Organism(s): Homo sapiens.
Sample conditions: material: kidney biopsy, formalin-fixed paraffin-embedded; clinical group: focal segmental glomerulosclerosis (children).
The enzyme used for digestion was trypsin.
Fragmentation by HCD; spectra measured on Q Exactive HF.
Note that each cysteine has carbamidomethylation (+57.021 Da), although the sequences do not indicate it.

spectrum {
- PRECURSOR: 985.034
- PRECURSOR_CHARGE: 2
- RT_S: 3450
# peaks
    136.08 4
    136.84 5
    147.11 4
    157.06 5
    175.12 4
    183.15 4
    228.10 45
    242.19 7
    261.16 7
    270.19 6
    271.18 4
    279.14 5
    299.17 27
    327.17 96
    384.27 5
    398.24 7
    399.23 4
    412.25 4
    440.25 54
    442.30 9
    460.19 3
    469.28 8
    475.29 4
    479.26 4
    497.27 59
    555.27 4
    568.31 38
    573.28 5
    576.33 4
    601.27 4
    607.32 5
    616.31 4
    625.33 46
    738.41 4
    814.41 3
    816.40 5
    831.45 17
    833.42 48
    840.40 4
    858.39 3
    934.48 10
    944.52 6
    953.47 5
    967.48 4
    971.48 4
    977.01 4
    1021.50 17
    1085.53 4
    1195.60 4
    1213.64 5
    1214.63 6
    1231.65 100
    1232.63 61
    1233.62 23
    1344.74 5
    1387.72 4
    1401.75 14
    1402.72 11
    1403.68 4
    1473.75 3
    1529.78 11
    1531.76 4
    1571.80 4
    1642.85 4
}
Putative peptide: (+27.99)-QAVLGAGLPISTPCTTINK
Conf.: very likely, 90%
Other possibilities: none found
PTMs: formylation on the N-terminus
Elemental formula: C85H145N23O28S
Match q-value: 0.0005
Order not fixed by the main ion series: P9-I10, P13-C14, T16-I17
Annotated peaks: {"147.11": "y1", "157.06": "b1", "228.10": "b2", "261.16": "y2", "299.17": "a3", "327.17": "b3", "412.25": "a4", "440.25": "b4", "469.28": "a5", "475.29": "y4", "479.26": "b5-H2O", "497.27": "b5", "568.31": "b6", "576.33": "y5", "607.32": "b7-H2O", "625.33": "b7", "738.41": "b8", "816.40": "y7-NH3", "833.42": "y7", "934.48": "y8", "1021.50": "y9", "1213.64": "y11-H2O", "1214.63": "y11-NH3", "1231.65": "y11", "1344.74": "y12", "1401.75": "y13", "1529.78": "y15"}